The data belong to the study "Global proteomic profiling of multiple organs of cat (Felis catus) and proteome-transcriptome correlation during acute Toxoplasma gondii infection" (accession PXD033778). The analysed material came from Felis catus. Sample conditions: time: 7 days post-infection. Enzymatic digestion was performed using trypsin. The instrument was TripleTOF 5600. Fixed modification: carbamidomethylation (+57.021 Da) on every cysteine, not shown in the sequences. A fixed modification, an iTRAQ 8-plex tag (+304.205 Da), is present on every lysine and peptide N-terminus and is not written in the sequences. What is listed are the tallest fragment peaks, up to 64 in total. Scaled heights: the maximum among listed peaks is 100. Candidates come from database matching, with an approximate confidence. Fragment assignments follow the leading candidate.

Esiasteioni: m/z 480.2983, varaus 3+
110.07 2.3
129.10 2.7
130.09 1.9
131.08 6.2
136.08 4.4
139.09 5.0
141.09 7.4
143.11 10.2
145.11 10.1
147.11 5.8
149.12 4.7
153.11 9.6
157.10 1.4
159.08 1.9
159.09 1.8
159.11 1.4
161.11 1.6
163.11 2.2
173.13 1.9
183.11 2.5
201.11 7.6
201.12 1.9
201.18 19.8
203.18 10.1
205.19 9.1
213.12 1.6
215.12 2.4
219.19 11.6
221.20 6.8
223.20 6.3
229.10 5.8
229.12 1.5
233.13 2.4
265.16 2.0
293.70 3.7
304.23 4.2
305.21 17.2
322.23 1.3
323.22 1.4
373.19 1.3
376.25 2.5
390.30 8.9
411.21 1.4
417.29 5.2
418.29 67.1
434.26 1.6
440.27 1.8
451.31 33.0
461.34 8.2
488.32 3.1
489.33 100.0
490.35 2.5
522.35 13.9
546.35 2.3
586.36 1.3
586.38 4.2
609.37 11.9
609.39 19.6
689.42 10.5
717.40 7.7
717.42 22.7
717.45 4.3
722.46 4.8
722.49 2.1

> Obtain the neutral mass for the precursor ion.
1437.873 Da, where the mass equals 3 times (m/z − 1.00728).

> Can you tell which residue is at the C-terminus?
Lysine, i.e. K.

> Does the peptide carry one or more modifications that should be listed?
No modification to report.

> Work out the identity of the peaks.
451.31 = y1, 522.35 = y2, 609.39 = y3, 722.46 = y4, 418.29 = b1, 489.33 = b2, 586.38 = b3, 717.42 = b4, 390.30 = a1, 461.34 = a2, 689.42 = a4, 201.12 = internal LS, 229.10 = internal PM, 305.21 = tag ion

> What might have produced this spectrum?
LAPMLSAK
Conf.: 0.99

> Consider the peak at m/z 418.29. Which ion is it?
m/z 418.29 corresponds to b1, i.e. the first residue (L), charge 1+.

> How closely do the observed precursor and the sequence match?
-7.5 ppm, based on a calculated m/z of 480.3019.

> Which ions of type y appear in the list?
y1, y2, y3 and y4.

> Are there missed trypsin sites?
None.